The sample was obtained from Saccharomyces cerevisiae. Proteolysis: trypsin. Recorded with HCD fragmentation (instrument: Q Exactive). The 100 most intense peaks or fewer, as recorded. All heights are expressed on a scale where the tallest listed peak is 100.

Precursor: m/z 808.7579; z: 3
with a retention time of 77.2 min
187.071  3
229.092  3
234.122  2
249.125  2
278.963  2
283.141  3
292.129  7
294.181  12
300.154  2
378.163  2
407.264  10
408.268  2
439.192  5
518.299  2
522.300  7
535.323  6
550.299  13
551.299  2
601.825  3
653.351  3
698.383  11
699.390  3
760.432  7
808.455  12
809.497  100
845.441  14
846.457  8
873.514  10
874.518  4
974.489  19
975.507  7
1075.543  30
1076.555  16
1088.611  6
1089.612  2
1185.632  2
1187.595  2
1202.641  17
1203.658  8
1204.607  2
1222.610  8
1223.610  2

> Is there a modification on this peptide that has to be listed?
No reportable modification.

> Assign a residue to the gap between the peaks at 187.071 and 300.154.
The gap equals 113.083 and corresponds to leucine or isoleucine (L/I), which has a residue mass of 113.084.

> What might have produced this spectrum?
- GEILHPLLTNNFTEFYQIFK [almost certain, 99%]

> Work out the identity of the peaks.
b(2) at 187.071 | internal NN at 229.092 | internal YQ at 292.129 | y(2) at 294.181 | b(3) at 300.154 | internal FTE at 378.163 | y(3) at 407.264 | y(3) iso1 at 408.268 | internal FYQ at 439.192 | y(4)-NH3 at 518.299 | a(5) at 522.300 | y(4) at 535.323 | b(5) at 550.299 | b(5) iso1 at 551.299 | b(11)^2 at 601.825 | y(5) at 698.383 | y(5) iso1 at 699.390 | b(7) at 760.432 | y(6) at 845.441 | b(8) at 873.514 | b(8) iso1 at 874.518 | y(7) at 974.489 | y(8) at 1075.543 | y(8) iso1 at 1076.555 | b(10) at 1088.611 | b(10) iso1 at 1089.612 | b(11)-NH3 at 1185.632 | b(11) at 1202.641 | y(9)-H2O at 1204.607 | y(9) at 1222.610 | y(9) iso1 at 1223.610

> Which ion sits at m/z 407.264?
The ion y(3) gives the peak at m/z 407.264; it corresponds to the last 3 residues (IFK), charge 1+.

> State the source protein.
Translation machinery-associated protein 64 (TMA64, Q04600), residues 438 to 457.